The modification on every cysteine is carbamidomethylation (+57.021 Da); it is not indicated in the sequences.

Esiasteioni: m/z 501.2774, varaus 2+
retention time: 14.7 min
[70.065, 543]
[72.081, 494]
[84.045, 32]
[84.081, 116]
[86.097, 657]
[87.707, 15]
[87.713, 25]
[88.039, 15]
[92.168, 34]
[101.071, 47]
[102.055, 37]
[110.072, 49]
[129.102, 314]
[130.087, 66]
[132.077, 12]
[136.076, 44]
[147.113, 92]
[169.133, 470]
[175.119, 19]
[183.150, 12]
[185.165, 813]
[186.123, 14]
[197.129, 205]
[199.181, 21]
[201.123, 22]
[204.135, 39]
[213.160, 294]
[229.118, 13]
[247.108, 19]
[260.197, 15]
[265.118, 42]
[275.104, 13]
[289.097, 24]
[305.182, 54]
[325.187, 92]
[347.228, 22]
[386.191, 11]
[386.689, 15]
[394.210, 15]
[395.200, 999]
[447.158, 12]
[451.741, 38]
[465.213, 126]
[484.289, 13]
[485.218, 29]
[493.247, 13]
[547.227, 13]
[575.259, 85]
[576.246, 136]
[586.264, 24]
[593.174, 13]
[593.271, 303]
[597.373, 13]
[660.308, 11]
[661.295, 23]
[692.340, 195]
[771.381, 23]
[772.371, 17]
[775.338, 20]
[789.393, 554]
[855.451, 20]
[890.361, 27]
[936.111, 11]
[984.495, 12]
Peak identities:
147.113  y1
204.135  y2
305.182  y3
465.213  y4
593.271  y5
692.340  y6
789.393  y7
395.200  y7++
451.741  y8++
213.160  b2
129.102  y1-H2O
130.087  y1-NH3
186.123  y2-H2O
575.259  y5-H2O
576.246  y5-NH3
771.381  y7-H2O
772.371  y7-NH3
386.191  y7-H2O++
386.689  y7-NH3++
185.165  a2
169.133  int PV-CO
197.129  int PV
289.097  int QC
325.187  int PVQ
485.218  int PVQC
586.264  int PVQCT
70.065  imm(P)
72.081  imm(V)
84.045  imm(Q-NH3)
84.081  imm(K-NH3)
86.097  imm(L/I)
101.071  imm(Q)
Putative peptide: VLPVQCTGK
Chance of being right: 99%
Chemical formula: C43H76N12O13S | Theoretical neutral mass: 1000.5376 Da | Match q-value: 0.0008 | Source protein: Sodium/potassium-transporting ATPase subunit beta-1 (Atp1b1, P14094) | Neutral mass: 1000.540 Da | Order not shown by the fragments: none

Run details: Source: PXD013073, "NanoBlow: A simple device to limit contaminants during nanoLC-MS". Sample species: Mus musculus. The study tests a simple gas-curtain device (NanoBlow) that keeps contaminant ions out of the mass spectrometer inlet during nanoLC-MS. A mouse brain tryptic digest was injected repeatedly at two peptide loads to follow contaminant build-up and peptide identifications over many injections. Recorded for this sample: material: brain tryptic digest; dose: 500 ng peptide injected. Digested with trypsin. Spectra were acquired by HCD fragmentation; the instrument was Q Exactive.